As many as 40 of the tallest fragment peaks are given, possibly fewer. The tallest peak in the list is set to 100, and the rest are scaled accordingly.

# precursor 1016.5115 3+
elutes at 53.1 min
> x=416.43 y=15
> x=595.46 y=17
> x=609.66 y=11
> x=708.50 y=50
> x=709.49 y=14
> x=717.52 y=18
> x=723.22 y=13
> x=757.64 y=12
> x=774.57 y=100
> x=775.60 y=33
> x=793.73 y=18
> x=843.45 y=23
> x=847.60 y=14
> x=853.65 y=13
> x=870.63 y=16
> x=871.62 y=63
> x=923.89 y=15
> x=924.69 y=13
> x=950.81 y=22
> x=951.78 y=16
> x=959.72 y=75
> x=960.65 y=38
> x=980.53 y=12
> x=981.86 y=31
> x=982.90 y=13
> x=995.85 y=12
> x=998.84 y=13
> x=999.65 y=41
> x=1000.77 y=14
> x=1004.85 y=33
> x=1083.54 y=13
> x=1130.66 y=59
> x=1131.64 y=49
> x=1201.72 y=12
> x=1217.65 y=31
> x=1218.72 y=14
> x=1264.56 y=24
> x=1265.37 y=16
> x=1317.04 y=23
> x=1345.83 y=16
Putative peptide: LSTPLQTNC[Propionamide]TASESVVQSPSVATTASPATK [very weak]
Observed mass: 3046.513 Da
Peak assignments:
mz,ion
416.43,y_4
847.60,y_9
1217.65,y_13
609.66,y_13++
1345.83,y_14
723.22,y_15++
923.89,y_19++
1201.72,b_11
871.62,y_18-H2O++
793.73,b_15-H2O++
950.81,y_20-H2O++ or b_18-H2O++
959.72,y_20++ or b_18++
1130.66,y_12 or b_10
1218.72,y_13 13C

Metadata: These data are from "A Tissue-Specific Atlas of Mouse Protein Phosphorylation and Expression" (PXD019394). This one is from Mus musculus. Experimental condition: run type: fraction series; material: brain; extract: whole proteome, in-gel tryptic digest; fraction: 9. Enzyme: trypsin. Measured on LTQ Orbitrap (CID). Expect fragment mass errors of up to 0.5 m/z.